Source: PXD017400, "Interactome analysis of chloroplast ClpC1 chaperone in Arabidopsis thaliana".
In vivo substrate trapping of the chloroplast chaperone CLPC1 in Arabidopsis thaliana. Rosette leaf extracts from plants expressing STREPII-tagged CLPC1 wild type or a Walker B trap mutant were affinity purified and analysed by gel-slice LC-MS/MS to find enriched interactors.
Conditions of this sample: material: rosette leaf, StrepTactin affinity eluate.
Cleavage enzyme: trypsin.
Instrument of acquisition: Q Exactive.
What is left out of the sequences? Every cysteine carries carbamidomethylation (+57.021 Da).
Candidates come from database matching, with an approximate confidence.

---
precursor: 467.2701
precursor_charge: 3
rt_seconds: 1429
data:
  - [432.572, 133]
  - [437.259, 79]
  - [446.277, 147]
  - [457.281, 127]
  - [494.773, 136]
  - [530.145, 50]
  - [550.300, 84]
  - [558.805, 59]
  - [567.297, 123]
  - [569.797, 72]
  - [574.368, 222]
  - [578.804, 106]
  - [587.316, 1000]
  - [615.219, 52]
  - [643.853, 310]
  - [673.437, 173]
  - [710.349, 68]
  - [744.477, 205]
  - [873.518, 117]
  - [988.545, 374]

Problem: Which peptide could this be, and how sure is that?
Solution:
  IIGQDEAVKAISR - 0.99

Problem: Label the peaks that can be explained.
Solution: 446.277 is y4, 574.368 is y5, 673.437 is y6, 744.477 is y7, 873.518 is y8, 437.259 is y8++, 988.545 is y9, 494.773 is y9++, 558.805 is y10++, 587.316 is y11++, 643.853 is y12++, 578.804 is y11-NH3++

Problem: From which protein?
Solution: Chaperone protein ClpC1, chloroplastic (CLPC1, Q9FI56), residues 610 to 622.

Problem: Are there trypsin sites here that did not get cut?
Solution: It contains 1, located after K9.

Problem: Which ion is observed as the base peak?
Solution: Ion: y11++. m/z: 587.316. Corresponds to the last 11 residues (GQDEAVKAISR), charge 2+.

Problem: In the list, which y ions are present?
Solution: y4, y5, y6, y7, y8, y9, y10, y11 and y12.